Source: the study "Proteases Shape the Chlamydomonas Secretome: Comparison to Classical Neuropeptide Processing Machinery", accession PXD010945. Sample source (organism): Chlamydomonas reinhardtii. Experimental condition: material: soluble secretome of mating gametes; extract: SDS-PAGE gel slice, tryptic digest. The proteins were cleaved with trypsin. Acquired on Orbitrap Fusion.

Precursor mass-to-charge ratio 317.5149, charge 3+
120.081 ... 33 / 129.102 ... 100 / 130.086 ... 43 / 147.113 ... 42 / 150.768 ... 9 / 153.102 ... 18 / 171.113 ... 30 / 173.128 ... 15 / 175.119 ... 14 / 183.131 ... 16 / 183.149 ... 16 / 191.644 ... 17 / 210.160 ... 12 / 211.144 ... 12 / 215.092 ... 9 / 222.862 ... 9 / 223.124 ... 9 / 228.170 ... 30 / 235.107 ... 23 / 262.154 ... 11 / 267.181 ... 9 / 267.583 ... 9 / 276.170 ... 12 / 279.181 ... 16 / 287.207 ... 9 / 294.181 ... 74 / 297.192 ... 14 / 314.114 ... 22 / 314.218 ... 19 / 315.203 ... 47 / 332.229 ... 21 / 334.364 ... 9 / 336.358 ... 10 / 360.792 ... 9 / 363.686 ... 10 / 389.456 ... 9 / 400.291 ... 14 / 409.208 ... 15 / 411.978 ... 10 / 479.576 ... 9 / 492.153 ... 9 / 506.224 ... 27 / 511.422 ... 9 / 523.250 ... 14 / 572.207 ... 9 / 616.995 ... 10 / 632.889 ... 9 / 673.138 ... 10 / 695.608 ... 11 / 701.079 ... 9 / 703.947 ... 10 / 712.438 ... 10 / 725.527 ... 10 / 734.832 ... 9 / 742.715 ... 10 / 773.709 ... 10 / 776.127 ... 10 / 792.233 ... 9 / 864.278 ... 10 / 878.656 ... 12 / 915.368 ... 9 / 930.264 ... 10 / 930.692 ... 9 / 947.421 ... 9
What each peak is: immonium F 120.081 | y1-H2O 129.102 | y1-NH3 130.086 | y1 147.113 | b2-H2O 210.160 | b2-NH3 211.144 | b2 228.170 | y2-H2O 276.170 | a3 287.207 | y2 294.181 | b3-H2O 297.192 | b3 315.203 | y3 409.208 | y4-NH3 506.224 | y4 523.250
Candidates, best first:
  KVSINDFK, probability 99%
Elemental formula: C43H71N11O13
Calculated mass: 949.5233 Da
Share of listed intensity explained: 45%
Bonds covered: 6 of 7
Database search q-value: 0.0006
Protein's organism: Chlamydomonas reinhardtii
Measured neutral mass: 949.523 Da